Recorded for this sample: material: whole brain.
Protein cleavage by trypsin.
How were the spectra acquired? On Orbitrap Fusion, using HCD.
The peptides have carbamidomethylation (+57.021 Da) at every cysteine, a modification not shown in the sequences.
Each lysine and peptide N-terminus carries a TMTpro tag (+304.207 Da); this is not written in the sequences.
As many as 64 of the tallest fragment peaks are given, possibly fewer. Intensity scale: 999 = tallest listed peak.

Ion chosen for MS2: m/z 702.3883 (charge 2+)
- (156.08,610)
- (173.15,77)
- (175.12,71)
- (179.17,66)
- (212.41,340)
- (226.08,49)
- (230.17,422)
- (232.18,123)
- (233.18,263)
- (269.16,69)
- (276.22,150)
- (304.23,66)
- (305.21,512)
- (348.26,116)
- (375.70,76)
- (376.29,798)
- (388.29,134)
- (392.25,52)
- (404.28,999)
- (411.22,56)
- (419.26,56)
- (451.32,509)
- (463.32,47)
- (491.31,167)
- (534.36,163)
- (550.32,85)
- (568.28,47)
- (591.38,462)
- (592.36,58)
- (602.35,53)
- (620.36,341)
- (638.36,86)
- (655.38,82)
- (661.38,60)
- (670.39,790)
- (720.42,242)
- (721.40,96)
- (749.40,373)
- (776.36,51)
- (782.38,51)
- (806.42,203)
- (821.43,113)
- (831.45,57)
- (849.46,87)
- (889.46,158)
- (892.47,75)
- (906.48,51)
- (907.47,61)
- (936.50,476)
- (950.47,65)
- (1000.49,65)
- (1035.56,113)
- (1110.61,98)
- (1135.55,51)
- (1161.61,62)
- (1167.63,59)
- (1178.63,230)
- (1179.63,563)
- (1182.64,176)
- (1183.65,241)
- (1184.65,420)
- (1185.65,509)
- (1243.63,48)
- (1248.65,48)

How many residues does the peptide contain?
A total of 7 residues.

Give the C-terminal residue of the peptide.
That is lysine (K).

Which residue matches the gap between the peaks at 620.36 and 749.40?
gap=129.04; residue=glutamate (E); residue mass=129.04

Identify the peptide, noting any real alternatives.
VSEEGM(ox)K - almost certain, 99%

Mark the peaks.
ion	m/z
tag ion	305.21
a1	376.29
b1	404.28
y1	451.32
a2	463.32
b2	491.31
y2-CH4SO	534.36
y3-CH4SO	591.38
a3	592.36
b3-H2O	602.35
b3	620.36
y3	655.38
parent-CH4SO 2+	670.39
y4-CH4SO	720.42
a4	721.40
b4	749.40
b5	806.42
y5-CH4SO	849.46
b6-CH4SO	889.46
y6-CH4SO	936.50
y6	1000.49

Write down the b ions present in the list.
b1, b2, b3, b4 and b5.

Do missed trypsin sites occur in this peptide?
No.